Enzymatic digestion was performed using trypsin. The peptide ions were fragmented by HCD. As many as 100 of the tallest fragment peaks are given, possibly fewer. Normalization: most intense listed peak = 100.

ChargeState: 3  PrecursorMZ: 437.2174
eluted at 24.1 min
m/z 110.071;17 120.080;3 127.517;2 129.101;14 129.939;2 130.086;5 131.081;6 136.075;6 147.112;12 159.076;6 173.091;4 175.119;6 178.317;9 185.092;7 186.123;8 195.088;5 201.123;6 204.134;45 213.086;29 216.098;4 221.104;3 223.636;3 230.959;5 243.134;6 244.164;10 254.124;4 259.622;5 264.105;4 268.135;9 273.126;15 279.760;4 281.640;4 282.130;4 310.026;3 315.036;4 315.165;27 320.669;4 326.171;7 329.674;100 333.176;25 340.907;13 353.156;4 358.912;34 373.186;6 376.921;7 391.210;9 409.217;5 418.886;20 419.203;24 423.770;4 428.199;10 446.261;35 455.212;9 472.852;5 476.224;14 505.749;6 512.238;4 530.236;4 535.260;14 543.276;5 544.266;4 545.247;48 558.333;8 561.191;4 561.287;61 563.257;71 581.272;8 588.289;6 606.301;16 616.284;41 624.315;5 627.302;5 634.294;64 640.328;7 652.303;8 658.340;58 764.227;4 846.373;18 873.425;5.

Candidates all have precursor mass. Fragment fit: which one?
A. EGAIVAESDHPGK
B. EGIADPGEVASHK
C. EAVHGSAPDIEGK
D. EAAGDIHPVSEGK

C - EAVHGSAPDIEGK. b and y ion matches: 2 for A, 2 for B, 12 for C and 3 for D.

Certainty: almost certain, 99%
Peaks accounted for:
mz,ion
329.674,y6^2
563.257,b6-H2O
634.294,b7-H2O
561.287,y5
658.340,y6
204.134,y2
446.261,y4
213.086,int(PD)
315.165,y3-H2O
333.176,y3
419.203,b4-H2O
846.373,b9-H2O
110.071,immonium H
476.224,b5-H2O
129.101,y1-H2O
147.112,y1
455.212,int(PDIE)
652.303,b7
186.123,y2-H2O
581.272,b6
326.171,int(PDI)
185.092,int(PD-CO)
640.328,y6-H2O
159.076,int(SA)
243.134,int(IE)
131.081,int(SA-CO)
505.749,y10^2
195.088,int(HG)
543.276,y5-H2O
130.086,y1-NH3
873.425,y9
173.091,a2
544.266,y5-NH3
320.669,y6-H2O^2
353.156,int(HGSA)
216.098,int(GSA)
282.130,b6-H2O^2
512.238,int(PDIEG)
223.636,y4^2